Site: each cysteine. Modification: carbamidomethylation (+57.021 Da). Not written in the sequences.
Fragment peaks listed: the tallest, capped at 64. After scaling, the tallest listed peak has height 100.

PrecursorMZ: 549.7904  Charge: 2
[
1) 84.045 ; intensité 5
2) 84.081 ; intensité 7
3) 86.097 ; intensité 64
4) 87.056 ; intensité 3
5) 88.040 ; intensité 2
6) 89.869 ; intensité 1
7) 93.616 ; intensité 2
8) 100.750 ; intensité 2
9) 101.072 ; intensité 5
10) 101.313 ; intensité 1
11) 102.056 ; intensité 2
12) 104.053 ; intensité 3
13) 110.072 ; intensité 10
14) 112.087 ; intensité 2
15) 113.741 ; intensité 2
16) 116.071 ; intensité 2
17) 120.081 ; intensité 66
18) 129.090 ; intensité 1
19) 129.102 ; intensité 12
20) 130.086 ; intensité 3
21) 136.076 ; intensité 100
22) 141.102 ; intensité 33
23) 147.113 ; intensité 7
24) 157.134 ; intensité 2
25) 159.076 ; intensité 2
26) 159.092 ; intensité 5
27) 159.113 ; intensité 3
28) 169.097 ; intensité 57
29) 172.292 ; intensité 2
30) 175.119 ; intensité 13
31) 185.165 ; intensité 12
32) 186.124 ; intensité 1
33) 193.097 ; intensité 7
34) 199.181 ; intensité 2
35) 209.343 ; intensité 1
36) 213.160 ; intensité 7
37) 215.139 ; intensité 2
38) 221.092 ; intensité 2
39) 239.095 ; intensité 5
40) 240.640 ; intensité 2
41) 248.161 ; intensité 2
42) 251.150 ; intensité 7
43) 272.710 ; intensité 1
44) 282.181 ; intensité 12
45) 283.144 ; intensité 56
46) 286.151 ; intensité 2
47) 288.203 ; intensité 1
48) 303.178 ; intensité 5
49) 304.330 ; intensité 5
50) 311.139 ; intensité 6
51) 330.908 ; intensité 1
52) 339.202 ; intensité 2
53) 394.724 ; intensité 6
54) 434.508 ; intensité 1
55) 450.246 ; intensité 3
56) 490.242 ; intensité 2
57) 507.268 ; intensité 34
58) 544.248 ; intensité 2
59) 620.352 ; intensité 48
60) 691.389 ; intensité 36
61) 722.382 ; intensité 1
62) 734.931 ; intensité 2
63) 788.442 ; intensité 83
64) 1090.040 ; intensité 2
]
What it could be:
#1 YFPALGFGAR, 99%
PTMs: none | Molecular formula: C54H75N13O12 | Mass error: +0.4 ppm | Bonds covered: 7 of 9 | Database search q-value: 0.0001 | Observed mass: 1097.566 Da
Explained peaks: {"imm. Y": 136.08, "y8": 788.44, "imm. F": 120.08, "imm. L/I": 86.10, "internal-PA": 169.10, "a2": 283.14, "y6": 620.35, "y7": 691.39, "y5": 507.27, "internal-PA-CO": 141.10, "y1": 175.12, "internal-PAL": 282.18, "y8^2+": 394.72, "b2": 311.14, "y3": 303.18, "y4": 450.25, "y5-NH3": 490.24, "internal-PALG": 339.20, "y3-NH3": 286.15, "imm. R-NH3": 112.09}

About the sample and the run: Peptides were produced with trypsin as the protease. Source instrument: Q Exactive.